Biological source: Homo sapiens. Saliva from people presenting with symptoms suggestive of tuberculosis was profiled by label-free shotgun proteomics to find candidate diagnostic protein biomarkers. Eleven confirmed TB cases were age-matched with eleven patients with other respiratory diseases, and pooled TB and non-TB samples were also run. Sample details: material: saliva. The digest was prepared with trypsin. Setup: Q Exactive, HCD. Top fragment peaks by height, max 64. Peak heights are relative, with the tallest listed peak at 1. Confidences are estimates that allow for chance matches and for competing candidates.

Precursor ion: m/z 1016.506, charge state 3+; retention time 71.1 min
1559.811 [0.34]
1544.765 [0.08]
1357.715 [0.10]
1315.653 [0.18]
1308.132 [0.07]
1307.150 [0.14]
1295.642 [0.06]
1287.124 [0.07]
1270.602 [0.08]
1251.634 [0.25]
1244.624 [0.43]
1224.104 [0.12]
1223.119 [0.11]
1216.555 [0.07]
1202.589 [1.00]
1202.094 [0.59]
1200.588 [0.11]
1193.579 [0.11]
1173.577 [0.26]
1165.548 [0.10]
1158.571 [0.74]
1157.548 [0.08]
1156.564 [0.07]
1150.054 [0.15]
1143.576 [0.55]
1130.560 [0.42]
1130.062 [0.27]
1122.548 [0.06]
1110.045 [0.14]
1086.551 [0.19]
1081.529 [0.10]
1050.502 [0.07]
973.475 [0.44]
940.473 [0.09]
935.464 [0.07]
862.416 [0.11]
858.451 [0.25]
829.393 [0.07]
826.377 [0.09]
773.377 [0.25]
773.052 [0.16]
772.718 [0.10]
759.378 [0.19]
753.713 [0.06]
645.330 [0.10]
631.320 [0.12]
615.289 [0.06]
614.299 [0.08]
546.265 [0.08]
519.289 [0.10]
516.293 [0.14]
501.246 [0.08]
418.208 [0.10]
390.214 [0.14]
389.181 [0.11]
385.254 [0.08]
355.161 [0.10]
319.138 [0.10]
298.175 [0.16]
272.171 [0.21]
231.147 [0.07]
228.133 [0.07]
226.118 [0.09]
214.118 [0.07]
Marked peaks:
ion	m/z
y(5)	773.377
y(8) +PFR	1173.577
y(17)²⁺	1110.045
y(18)²⁺ +P	1158.571
y(19)²⁺ +S	1202.094
y(20)²⁺ +V	1251.634
y(21)²⁺ +Q	1315.653
b(4)	319.138
b(5) +V	418.208
b(6) +Q	546.265
b(7) +V	645.330
y(8)-NH3	1156.564
y(9)-NH3	1270.602
y(18)-NH3²⁺	1150.054
y(19)-NH3²⁺	1193.579
y(21)-NH3²⁺	1307.150
a(5)	390.214
int. GGV	214.118
y(19)²⁺+i	1202.589
Candidate peptides:
  GFGGVQVSPPNENVAIH[Carbamidomethyl]NPFRPWWER, 30%
  GFGGVQVSPPNE[Carbamidomethyl]NVAIHNPFRPWWER, 5%
  another sequence or form, 65%
Too few site-determining ions to place the modification firmly.
Precursor neutral mass: 3046.496 Da